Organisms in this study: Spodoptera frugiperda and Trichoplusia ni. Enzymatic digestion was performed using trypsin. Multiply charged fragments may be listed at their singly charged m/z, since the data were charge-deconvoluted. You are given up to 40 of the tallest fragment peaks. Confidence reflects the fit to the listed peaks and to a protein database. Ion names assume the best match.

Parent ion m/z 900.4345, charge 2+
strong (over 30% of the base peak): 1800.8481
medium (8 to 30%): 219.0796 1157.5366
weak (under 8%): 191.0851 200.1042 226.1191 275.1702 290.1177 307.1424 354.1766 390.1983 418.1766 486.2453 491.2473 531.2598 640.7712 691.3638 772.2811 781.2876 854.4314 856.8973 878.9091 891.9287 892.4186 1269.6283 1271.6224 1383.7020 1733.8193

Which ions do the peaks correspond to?
275.1702 (y2), 390.1983 (y3), 491.2473 (y4), 691.3638 (y6), 854.4314 (y7), 1269.6283 (y11), 219.0796 (b2), 290.1177 (b3), 418.1766 (b4), 531.2598 (b5), 226.1191 (b3-CH4SO), 354.1766 (b4-CH4SO), 191.0851 (a2), 891.9287 (precursor-NH3^2)

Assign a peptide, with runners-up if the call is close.
M(+15.99)AAQIIGNMYSLTDQK
How sure: 99%

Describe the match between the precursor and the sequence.
The theoretical m/z is 900.4370, which gives an error of -2.7 ppm.

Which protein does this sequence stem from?
LOW QUALITY PROTEIN: eIF-2-alpha kinase activator GCN1 (LOC118266886, A0A9R0EI93, Spodoptera frugiperda), residues 1623 to 1638; the same sequence is also encoded elsewhere (other genes: 2).